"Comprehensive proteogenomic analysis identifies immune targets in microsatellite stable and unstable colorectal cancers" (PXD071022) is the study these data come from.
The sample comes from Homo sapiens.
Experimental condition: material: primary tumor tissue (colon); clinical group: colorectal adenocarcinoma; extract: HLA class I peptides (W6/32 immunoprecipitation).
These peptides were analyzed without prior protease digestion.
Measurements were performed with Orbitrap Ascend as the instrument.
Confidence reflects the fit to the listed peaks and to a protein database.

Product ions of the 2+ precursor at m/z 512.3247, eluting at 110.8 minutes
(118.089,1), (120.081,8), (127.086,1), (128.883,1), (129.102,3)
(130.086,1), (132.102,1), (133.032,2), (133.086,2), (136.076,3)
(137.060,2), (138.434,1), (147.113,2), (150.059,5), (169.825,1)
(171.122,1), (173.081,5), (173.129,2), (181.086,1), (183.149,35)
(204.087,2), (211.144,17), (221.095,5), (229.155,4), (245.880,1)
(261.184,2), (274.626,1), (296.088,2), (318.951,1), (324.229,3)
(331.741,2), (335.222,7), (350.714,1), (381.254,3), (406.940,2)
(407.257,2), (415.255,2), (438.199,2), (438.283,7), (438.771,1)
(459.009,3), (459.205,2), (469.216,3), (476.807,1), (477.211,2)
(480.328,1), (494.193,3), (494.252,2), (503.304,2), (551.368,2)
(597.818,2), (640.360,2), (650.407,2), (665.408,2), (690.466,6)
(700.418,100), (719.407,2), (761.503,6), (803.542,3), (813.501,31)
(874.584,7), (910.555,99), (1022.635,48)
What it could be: {"IPLPRLLAM": 0.99}
Modifications: none; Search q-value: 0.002; Source protein: Nucleolar pre-ribosomal-associated protein 1 (URB1, O60287); Species: Homo sapiens; Measured neutral mass: 1022.635 Da; Order not shown by the fragments: P4-L6
Ion assignments: y1 (150.059) | y2 (221.095) | y6 (700.418) | y6++ (350.714) | y7 (813.501) | y7++ (407.257) | y8 (910.555) | b2 (211.144) | b3 (324.229) | b6 (690.466) | b8 (874.584) | a2 (183.149) | internal LPRL (480.328) | internal PRLLA (551.368)